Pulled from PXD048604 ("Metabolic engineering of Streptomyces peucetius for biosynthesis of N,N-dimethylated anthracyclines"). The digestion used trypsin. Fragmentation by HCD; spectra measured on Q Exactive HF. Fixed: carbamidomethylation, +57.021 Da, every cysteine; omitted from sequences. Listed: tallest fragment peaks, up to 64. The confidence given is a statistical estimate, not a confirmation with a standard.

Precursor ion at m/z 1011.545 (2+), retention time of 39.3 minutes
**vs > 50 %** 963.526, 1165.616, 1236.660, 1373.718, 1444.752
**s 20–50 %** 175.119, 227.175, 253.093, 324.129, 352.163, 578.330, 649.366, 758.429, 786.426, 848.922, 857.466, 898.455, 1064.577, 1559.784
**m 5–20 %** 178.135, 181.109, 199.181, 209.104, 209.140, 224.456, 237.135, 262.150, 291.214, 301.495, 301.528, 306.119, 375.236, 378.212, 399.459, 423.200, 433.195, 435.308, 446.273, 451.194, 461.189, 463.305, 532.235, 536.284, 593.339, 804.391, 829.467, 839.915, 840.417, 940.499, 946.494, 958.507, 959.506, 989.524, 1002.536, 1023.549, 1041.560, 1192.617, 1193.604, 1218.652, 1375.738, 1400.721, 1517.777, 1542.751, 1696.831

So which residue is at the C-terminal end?
R, that is, arginine.

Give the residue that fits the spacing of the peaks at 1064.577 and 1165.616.
The difference is 101.039, which corresponds to threonine (T), residue mass 101.048.

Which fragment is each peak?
{"175.119": "y1", "262.150": "y2", "375.236": "y3", "446.273": "y4", "593.339": "y5", "963.526": "y9", "1064.577": "y10", "1165.616": "y11", "1236.660": "y12", "1373.718": "y13", "1444.752": "y14", "1559.784": "y15", "1696.831": "y16", "848.922": "y16++", "898.455": "y17++", "227.175": "b2", "463.305": "b4", "578.330": "b5", "649.366": "b6", "786.426": "b7", "857.466": "b8", "958.507": "b9", "946.494": "y9-NH3", "1218.652": "y12-H2O", "1542.751": "y15-NH3", "839.915": "y16-H2O++", "840.417": "y16-NH3++", "940.499": "b9-H2O", "1041.560": "b10-H2O", "199.181": "a2", "435.308": "a4", "758.429": "a7", "829.467": "a8", "1002.536": "parent-H2O++", "181.109": "int AH-CO", "209.104": "int AH", "209.140": "int VH-CO", "237.135": "int VH", "253.093": "int HD", "324.129": "int HDA", "352.163": "int VHD", "423.200": "int VHDA", "461.189": "int HDAH", "959.506": "b9 13C"}

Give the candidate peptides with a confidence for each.
1. ILVHDAHATTPTTAFALSR (very strong, 99%)

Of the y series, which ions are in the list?
y1, y2, y3, y4, y5, y9, y10, y11, y12, y13, y14, y15, y16 and y17.